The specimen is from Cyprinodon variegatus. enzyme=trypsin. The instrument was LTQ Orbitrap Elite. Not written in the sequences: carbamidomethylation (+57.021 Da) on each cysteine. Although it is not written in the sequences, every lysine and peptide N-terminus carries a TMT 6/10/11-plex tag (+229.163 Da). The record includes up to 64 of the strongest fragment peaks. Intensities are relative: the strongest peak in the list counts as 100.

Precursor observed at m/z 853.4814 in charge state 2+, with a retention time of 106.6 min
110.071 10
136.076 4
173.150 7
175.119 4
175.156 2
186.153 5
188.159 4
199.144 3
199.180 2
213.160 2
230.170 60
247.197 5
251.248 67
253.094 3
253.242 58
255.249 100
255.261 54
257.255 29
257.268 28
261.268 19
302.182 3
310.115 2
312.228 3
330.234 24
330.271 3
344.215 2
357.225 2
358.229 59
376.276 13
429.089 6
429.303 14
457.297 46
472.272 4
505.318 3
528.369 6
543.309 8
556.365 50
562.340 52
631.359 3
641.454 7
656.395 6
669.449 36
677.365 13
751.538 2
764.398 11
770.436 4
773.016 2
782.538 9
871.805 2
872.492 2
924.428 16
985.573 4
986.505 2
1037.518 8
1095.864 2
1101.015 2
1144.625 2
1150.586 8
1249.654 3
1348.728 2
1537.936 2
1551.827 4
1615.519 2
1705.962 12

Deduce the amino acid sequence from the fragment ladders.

Precursor record: m/z 853.4814 | charge 2+ | neutral mass 1704.948 Da.

With water plus a proton (19.018) as the starting point, the y ladder from the C-terminus reads:
y1 376.276: +357.258 = K(+229.16)
y2 505.318: +129.042 = E
y3 562.340: +57.022 = G
y4 677.365: +115.025 = a mass that would fit D
y5 764.398: +87.033 = S
y6 924.428: +160.030 = C(+57.02)
y7 1037.518: +113.090 = L/I
y9 1249.654: +212.136 = tentatively L/I + V, order unknown
y10 1348.728: +99.074 = V
Difference between MH+ and the last y ion: 357.23 = Q with the terminal +229.16

b series from the N-terminal end, starting value H+ (1.007):
b1 358.229: +357.222 = Q with the terminal +229.16
b2 457.297: +99.068 = V
b3 556.365: +99.068 = V
b4 669.449: +113.084 = L/I
b5 782.538: +113.089 = L/I
b ion 1144.625: +362.087 = a gap that this step does not resolve
Step from the last b ion to MH+ less water: 543.32 = tentatively K(+229.16) + W, order unknown

Combined: QVVLLCS<gap 115.025>GEK. These steps give only the mass of each gap. L = Leu or Ile.

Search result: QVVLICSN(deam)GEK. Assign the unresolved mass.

Gap 115.025 -> N(deam) (115.027)
Total: 1704.949 Da calculated, 1704.948 Da from the precursor.

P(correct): 0.99
Annotated peaks: 376.276 y1, 505.318 y2, 562.340 y3, 677.365 y4, 764.398 y5, 924.428 y6, 1037.518 y7, 1249.654 y9, 1348.728 y10, 358.229 b1, 457.297 b2, 556.365 b3, 669.449 b4, 782.538 b5, 1144.625 b8, 330.234 a1, 429.303 a2, 528.369 a3, 641.454 a4, 1705.962 precursor, 199.144 internal VV, 213.160 internal VL, 312.228 internal VVL, 230.170 tag ion